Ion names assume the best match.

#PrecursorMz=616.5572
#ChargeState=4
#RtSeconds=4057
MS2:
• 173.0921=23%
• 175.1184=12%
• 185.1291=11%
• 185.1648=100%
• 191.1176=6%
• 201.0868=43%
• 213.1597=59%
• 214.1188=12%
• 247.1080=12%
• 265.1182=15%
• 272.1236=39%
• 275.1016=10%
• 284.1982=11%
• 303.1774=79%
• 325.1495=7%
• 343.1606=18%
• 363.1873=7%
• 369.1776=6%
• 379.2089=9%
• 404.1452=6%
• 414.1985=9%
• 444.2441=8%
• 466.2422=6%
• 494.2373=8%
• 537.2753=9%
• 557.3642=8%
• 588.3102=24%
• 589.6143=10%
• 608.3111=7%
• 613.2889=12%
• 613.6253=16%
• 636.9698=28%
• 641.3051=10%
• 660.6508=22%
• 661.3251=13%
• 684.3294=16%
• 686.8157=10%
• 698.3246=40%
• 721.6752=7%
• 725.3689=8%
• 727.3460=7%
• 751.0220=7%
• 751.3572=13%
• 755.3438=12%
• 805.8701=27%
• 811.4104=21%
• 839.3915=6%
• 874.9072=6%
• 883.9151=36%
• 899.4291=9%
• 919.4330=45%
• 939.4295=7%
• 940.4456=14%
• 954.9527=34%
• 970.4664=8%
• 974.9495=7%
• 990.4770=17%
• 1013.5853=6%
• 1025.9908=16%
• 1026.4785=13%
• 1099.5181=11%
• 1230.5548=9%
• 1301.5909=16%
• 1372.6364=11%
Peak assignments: 175.1184 -> y1 | 303.1774 -> y2 | 588.3102 -> y5 | 725.3689 -> y6 | 363.1873 -> y6++ | 899.4291 -> y8 | 970.4664 -> y9 | 1099.5181 -> y10 | 1230.5548 -> y11 | 1301.5909 -> y12 | 1372.6364 -> y13 | 686.8157 -> y13++ | 755.3438 -> y14++ | 805.8701 -> y15++ | 883.9151 -> y17++ | 589.6143 -> y17+++ | 919.4330 -> y18++ | 613.2889 -> y18+++ | 954.9527 -> y19++ | 636.9698 -> y19+++ | 990.4770 -> y20++ | 660.6508 -> y20+++ | 1025.9908 -> y21++ | 684.3294 -> y21+++ | 727.3460 -> y22+++ | 751.0220 -> y23+++ | 213.1597 -> b2 | 284.1982 -> b3 | 874.9072 -> y17-H2O++ | 185.1648 -> a2 | 173.0921 -> internal AE-CO | 185.1291 -> internal LA | 201.0868 -> internal AE | 214.1188 -> internal AAA | 272.1236 -> internal AEA | 343.1606 -> internal AEAA | 414.1985 -> internal GLDQ | 613.6253 -> y18+++ 13C | 751.3572 -> y23+++ 13C
Potential peptides: {"VLAEAAAAGVTHAAMEASSHGLDQR": "very strong, 99%"}
Mods: none
Chemical formula: C102H167N33O36S
Theoretical neutral mass: 2462.1972 Da
Explained intensity: 77%
Backbone bonds with an ion: 19 of 24
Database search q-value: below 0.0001
Precursor neutral mass: 2462.200 Da
Stretches of unproven order: V1-L2, G9-V10, G21-D23
Probable second peptide in the scan: EYELGFDGFR (2+), giving 379.2089 -> y3 | 494.2373 -> y4 | 641.3051 -> y5 | 698.3246 -> y6 | 811.4104 -> y7 | 940.4456 -> y8

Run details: The biological source of the sample is Paracoccus denitrificans SD1. Sample conditions: material: cells. Peptides were produced with trypsin as the protease. How were the spectra acquired? On Orbitrap Exploris 480, using HCD.